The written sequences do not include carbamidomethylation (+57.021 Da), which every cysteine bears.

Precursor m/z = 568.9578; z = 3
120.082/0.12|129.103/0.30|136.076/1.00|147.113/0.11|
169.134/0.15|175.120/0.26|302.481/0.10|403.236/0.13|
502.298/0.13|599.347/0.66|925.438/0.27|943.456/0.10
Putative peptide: EATSRPATEYPVVER, 0.90
Modifications: none
Monoisotopic mass: 1703.8479 Da
Explained intensity: 77%
Bonds covered: 5 of 14
From protein: Sulfurtransferase (F6W70_08780, A0A4Y4B5P2)
Protein positions: 140-154
Stretches of unproven order: E1-E9, V13-E14
Peak assignments: imm. Y = 136.076 | y1 = 175.120 | y3 = 403.236 | y4 = 502.298 | y5 = 599.347 | b9-H2O = 925.438 | b9 = 943.456

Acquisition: Organism of origin: Microbacterium sp. Proteins were separated by SDS-PAGE, gel bands were excised and digested with trypsin, and peptides were analysed by nanoLC-MS/MS with a 180-min gradient on a Q Exactive HF. Experimental condition: strain: HG3. The protease used was trypsin. Measurements were performed with Q Exactive HF as the instrument.